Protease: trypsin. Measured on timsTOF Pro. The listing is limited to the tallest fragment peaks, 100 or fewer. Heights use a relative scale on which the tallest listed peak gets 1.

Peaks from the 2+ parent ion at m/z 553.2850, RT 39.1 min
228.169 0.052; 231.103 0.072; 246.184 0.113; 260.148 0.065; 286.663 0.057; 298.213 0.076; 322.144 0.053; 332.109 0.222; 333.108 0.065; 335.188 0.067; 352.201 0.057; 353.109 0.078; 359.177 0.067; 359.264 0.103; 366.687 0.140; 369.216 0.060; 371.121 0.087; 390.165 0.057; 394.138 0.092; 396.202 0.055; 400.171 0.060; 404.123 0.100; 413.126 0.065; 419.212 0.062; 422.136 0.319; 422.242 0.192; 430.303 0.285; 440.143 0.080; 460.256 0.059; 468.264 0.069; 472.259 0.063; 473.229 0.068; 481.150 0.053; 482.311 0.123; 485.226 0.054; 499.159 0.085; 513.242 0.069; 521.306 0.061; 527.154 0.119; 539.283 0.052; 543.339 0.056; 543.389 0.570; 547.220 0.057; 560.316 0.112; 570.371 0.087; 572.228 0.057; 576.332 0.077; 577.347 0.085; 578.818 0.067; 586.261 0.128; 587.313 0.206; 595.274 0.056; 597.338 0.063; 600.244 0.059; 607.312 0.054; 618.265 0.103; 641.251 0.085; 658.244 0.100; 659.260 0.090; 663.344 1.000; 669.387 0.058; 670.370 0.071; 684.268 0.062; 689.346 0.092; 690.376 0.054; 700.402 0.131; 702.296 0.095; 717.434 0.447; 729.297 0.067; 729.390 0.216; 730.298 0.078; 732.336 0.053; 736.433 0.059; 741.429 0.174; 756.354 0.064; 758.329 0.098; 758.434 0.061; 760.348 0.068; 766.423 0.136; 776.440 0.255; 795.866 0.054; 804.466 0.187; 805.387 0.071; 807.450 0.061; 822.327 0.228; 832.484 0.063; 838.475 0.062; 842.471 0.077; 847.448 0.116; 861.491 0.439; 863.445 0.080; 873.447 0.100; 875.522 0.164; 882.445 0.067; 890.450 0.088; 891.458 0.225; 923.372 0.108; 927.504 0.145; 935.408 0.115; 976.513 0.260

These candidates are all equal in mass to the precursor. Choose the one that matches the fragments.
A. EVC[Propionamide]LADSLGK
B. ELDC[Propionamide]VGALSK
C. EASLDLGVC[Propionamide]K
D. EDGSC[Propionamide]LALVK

Answer: D (EDGSC[Propionamide]LALVK).

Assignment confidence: 0.99
Interpreted peaks: {"228.169": "y2-H2O", "246.184": "y2", "298.213": "int. LAL", "359.177": "int. C[Propionamide]LA", "359.264": "y3", "371.121": "b4-H2O", "422.242": "y8-H2O²⁺", "430.303": "y4", "472.259": "int. C[Propionamide]LAL", "543.389": "y5", "658.244": "b6-H2O", "700.402": "y6-NH3", "717.434": "y6", "729.297": "b7-H2O", "804.466": "y7", "861.491": "y8", "976.513": "y9"}